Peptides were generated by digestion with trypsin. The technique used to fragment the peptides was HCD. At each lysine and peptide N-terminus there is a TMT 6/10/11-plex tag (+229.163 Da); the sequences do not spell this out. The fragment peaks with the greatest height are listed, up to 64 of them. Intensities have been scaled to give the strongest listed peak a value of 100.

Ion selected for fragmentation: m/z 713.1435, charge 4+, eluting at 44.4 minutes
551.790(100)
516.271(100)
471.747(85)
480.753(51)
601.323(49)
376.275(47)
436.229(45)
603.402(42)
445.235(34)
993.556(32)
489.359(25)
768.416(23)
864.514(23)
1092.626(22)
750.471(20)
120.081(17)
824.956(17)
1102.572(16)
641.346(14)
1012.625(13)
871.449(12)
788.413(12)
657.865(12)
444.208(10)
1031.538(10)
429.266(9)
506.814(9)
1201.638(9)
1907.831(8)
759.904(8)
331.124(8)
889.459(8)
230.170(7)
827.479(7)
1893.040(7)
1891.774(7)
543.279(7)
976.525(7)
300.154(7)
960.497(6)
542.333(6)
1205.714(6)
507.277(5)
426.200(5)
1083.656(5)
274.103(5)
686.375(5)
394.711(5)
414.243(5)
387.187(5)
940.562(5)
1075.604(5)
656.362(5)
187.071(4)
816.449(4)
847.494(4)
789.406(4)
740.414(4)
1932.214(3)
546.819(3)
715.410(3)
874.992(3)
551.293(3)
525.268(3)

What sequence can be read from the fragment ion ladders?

The precursor ion at m/z 713.1435 carries charge 4+, so its neutral mass is 2848.545 Da.

The y ions, taken from the C-terminus, build up from water plus a proton (19.018):
y1 376.275: +357.257 = K(+229.16)
y2 489.359: +113.084 = L/I
y3 603.402: +114.043 = N
y4 750.471: +147.069 = F
y5 864.514: +114.043 = N
y6 993.556: +129.042 = E
y7 1092.626: +99.070 = V
y8 1205.714: +113.088 = L/I
Difference between MH+ and the last y ion: 1643.84 = a stretch of undetermined residues

Start at 1.007 (a proton) and follow the b series from the N-terminus:
b2 429.266: +428.259 = possibly A + Q, after taking off the terminal +229.16 (order not shown)
b4 641.346: +212.080 = possibly D + P (order not shown)
b5 788.413: +147.067 = F
b6 889.459: +101.046 = T
b7 960.497: +71.038 = A
b8 1031.538: +71.041 = A
b9 1102.572: +71.034 = A
b10 1201.638: +99.066 = V

Given the precursor mass, the b ion at 1201.638 and the y ion at 1205.714 break bonds that are 443.21 apart: a stretch of undetermined residues

What the steps support is <428.259><212.080>FTAAAV<443.21>LVENFNLK; they leave the rest open. Read L as L or I.

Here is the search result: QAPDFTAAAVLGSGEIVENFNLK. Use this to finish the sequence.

428.259: (tmt)-QA, 428.259 by calculation
212.080: PD, 212.080 by calculation
443.21: LGSGE, 443.202 by calculation
Whole peptide: calculated 2848.538 Da, measured 2848.545.

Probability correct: 0.99
Annotated peaks: 376.28 [y1]; 603.40 [y3]; 993.56 [y6]; 489.36 [y2]; 768.42 [y12²⁺]; 864.51 [y5]; 1092.63 [y7]; 750.47 [y4]; 120.08 [imm(F)]; 824.96 [y13²⁺]; 1102.57 [b9]; 641.35 [b4]; 871.45 [b6-H2O]; 788.41 [b5]; 1031.54 [b8]; 429.27 [b2]; 1201.64 [b10]; 759.90 [y12-NH3²⁺]; 331.12 [internal GSGE]; 889.46 [b6]; 230.17 [tag ion]; 976.53 [y6-NH3]; 300.15 [internal GEI]; 960.50 [b7]; 1205.71 [y8]; 274.10 [internal SGE]; 387.19 [internal SGEI]; 1075.60 [y7-NH3]; 816.45 [y13-NH3²⁺]; 847.49 [y5-NH3]; 546.82 [y7²⁺]